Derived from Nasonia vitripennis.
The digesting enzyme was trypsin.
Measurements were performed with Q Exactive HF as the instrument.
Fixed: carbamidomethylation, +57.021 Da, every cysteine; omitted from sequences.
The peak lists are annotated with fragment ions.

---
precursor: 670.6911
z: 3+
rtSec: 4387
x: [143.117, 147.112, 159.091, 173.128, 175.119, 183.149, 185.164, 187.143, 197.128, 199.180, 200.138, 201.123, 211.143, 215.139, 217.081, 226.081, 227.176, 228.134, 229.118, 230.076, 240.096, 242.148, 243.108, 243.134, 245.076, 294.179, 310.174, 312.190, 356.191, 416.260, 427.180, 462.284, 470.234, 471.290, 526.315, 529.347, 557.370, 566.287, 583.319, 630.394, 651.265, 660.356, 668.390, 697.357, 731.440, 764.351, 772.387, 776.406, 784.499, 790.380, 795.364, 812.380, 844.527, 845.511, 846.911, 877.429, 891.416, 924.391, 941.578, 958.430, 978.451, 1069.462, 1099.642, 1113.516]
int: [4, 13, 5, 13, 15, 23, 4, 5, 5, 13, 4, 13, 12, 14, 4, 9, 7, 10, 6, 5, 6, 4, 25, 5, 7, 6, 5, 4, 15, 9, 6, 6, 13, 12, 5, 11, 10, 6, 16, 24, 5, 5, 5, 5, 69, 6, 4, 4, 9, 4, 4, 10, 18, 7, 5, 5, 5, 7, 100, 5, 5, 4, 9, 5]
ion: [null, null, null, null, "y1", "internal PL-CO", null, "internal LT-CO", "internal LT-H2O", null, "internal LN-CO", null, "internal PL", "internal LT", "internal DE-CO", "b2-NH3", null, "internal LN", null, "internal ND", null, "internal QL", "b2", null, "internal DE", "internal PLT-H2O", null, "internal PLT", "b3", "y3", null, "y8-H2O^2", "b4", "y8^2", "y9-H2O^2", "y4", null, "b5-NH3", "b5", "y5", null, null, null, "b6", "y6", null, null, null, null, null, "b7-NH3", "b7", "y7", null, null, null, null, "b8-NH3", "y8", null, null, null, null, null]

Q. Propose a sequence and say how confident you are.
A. NQLNLNDEQPLTTIQIR
How sure: 99%

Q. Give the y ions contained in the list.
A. y1, y3, y4, y5, y6, y7 and y8.